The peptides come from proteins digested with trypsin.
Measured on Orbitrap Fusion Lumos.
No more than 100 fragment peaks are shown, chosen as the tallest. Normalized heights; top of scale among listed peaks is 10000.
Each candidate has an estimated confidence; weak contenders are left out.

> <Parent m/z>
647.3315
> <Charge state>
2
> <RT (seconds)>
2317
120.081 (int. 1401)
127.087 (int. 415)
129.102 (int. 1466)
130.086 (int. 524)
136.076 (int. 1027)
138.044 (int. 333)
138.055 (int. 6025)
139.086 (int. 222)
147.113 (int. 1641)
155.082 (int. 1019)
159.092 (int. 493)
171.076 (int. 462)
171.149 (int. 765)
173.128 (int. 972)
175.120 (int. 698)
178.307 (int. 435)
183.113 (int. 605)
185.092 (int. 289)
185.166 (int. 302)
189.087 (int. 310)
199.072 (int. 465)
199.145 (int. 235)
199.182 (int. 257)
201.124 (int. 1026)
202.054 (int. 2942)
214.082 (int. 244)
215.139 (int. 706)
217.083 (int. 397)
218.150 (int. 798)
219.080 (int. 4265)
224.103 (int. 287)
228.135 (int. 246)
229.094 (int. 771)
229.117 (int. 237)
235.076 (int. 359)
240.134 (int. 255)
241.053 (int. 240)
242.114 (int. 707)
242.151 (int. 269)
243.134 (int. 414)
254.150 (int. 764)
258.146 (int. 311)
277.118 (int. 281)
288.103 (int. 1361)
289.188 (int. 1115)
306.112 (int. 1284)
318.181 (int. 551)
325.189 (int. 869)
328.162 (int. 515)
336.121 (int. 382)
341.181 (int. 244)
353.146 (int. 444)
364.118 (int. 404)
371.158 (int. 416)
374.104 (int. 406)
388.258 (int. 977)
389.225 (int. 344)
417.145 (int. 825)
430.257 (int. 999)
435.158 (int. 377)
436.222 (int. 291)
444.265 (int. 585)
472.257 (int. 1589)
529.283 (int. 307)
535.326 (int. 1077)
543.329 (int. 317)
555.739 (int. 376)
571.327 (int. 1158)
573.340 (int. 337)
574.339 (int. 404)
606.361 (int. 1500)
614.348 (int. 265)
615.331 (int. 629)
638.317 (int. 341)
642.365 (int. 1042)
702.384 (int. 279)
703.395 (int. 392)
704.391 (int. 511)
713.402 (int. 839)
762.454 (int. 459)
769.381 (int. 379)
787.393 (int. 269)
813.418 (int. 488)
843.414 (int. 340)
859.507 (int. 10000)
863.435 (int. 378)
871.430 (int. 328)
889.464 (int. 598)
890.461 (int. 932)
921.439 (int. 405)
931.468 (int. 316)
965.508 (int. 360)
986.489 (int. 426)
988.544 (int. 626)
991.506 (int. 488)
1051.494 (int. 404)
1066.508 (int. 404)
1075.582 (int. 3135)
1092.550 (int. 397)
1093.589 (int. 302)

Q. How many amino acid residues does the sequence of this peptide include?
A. Peptide length = 13 residues.

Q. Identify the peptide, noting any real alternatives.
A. AM(+15.99)SEPGVAFVAAK
Conf.: high

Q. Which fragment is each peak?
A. 147.113 [y1] | 218.150 [y2] | 289.188 [y3] | 388.258 [y4] | 535.326 [y5] | 606.361 [y6] | 762.454 [y8] | 859.507 [y9] | 430.257 [y9++] | 988.544 [y10] | 1075.582 [y11] | 219.080 [b2] | 306.112 [b3] | 435.158 [b4] | 129.102 [y1-H2O] | 130.086 [y1-NH3] | 201.124 [y2-NH3] | 529.283 [y11-H2O++] | 155.082 [b2-CH4SO] | 242.114 [b3-CH4SO] | 288.103 [b3-H2O] | 371.158 [b4-CH4SO] | 417.145 [b4-H2O] | 615.331 [parent-CH4SO++] | 638.317 [parent-H2O++] | 189.087 [int. SE-CO] | 199.072 [int. SE-H2O] | 217.083 [int. SE] | 228.135 [int. GVA] | 235.076 [int. M(+15.99)S] | 242.151 [int. VAA] | 254.150 [int. PGV] | 318.181 [int. VAF] | 325.189 [int. PGVA] | 364.118 [int. M(+15.99)SE] | 472.257 [int. PGVAF] | 571.327 [int. PGVAFV] | 120.081 [immonium F]

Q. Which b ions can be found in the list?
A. b2, b3 and b4.